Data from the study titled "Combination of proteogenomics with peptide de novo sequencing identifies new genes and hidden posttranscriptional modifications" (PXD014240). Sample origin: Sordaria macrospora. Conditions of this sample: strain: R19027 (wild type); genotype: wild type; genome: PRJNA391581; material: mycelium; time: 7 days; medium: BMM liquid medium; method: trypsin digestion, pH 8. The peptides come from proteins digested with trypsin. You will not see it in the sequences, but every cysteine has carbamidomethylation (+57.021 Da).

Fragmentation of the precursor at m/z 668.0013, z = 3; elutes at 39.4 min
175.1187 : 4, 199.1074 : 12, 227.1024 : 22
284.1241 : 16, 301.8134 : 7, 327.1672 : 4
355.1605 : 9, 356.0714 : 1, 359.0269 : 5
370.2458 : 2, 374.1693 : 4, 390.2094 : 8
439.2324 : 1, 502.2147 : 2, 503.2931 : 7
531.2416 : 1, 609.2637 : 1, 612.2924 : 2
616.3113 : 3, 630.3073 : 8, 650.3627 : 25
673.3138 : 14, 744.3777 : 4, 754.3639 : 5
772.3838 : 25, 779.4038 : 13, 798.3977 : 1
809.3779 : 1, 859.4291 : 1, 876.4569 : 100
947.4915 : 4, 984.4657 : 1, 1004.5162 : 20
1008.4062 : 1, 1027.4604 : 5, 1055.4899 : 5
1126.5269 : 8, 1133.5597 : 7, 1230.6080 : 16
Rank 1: AAKGETDVPEGAPEFISQR (0.99)
Modifications: none; Molecular formula: C86H136N24O31; Precursor error: +0.9 ppm; Explained intensity: 86%; From protein: Chitin synthase (SMACR_03109, A0A8S8ZZ70); Location: 521-539; Species: Sordaria macrospora; Measured neutral mass: 2000.982 Da; Order not shown by the fragments: A1-D7, S17-Q18
Annotation: y1 = 175.1187, int PE-CO = 199.1074, int PE = 227.1024, int PEG = 284.1241, int PEGA = 355.1605, int PEF = 374.1693, y3 = 390.2094, b5-H2O = 439.2324, y4 = 503.2931, b13++ = 612.2924, y5 = 650.3627, b7 = 673.3138, b8 = 772.3838, y6 = 779.4038, y7-NH3 = 859.4291, y7 = 876.4569, y8 = 947.4915, y9 = 1004.5162, b11 = 1055.4899, b12 = 1126.5269, y10 = 1133.5597, y11 = 1230.6080